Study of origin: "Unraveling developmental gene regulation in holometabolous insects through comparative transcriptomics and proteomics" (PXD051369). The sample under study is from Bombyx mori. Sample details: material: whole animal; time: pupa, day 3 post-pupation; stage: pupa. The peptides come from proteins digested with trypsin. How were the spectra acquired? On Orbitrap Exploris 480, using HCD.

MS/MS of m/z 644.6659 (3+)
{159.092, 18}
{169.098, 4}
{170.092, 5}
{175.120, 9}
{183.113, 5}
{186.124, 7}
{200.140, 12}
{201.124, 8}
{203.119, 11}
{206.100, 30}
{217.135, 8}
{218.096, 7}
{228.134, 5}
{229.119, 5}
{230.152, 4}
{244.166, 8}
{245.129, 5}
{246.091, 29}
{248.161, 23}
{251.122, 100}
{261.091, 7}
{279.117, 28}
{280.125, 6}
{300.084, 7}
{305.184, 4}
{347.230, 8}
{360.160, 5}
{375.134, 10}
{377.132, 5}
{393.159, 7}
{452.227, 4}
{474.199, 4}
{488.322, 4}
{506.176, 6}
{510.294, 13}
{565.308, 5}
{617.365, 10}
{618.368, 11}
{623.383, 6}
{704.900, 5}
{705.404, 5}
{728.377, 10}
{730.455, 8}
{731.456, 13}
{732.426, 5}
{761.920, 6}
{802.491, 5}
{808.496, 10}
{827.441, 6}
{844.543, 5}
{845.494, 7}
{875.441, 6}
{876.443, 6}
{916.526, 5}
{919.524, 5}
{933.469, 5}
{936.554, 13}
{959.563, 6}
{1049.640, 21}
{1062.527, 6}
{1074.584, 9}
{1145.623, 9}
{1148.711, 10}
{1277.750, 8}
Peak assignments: 183.113 internal VT-18, 201.124 internal VT, 218.096 internal MN-28, 229.119 internal EV, 230.152 y2-18, 246.091 internal MN, 248.161 y2, 251.122 a2, 261.091 internal ME, 279.117 b2, 347.230 y3, 360.160 internal MEV, 375.134 internal NME, 377.132 internal MNM, 393.159 internal FMN, 506.176 internal MNME, 510.294 y4, 623.383 y5, 704.900 y11^2, 705.404 y11^2+i, 761.920 y12^2, 808.496 y6, 827.441 y13^2, 919.524 y7-17, 936.554 y7, 1049.640 y8, 1148.711 y9, 1277.750 y10
Ranking: {"MFMNMEVLQK[Carbamidomethyl]IYVTK": "90%"}
Mods: carbamidomethylation on K10 | Chemical formula: C87H142N20O23S3 | Calculated mass: 1930.9719 Da | Precursor mass error: +2.1 ppm | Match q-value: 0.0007